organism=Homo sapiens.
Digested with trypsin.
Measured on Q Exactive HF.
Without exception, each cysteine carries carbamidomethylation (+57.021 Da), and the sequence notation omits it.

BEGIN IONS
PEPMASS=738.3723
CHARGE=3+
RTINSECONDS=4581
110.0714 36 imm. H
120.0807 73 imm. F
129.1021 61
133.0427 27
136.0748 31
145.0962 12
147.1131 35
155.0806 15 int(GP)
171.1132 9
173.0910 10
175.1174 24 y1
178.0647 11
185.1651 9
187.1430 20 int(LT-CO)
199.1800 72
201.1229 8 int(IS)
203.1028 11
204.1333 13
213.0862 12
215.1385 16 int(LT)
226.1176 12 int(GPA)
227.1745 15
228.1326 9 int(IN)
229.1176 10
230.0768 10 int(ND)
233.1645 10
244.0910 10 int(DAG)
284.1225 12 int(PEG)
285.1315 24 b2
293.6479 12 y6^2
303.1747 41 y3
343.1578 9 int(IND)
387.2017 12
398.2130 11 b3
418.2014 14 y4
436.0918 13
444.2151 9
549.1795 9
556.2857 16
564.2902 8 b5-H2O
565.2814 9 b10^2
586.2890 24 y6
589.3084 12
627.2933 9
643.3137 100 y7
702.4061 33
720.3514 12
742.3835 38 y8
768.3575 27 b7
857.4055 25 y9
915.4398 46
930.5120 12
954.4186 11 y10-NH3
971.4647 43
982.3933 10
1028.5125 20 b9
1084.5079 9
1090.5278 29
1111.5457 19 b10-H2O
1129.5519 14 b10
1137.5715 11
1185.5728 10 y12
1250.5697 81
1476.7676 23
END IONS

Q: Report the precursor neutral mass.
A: Neutral mass: 2212.095 Da; formula: (m/z − 1.00728) × 3.

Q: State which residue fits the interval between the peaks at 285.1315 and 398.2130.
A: Observed 113.0815, residue mass 113.0841, matched to leucine or isoleucine (L/I).

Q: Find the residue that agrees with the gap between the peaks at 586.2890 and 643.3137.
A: The residue mass of glycine (G) is 57.0215, which matches the gap of 57.0247.

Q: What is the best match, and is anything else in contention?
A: FHISPEGFLTINDVGPADAGR
Match probability: 99%
Apparently also in the isolation window: LICCDILDVLDK, 2+, precursor 738.88. Ions: y1 147.1131, b2 227.1745, b3 387.2017, y8 930.5120, y9 1090.5278, y10 1250.5697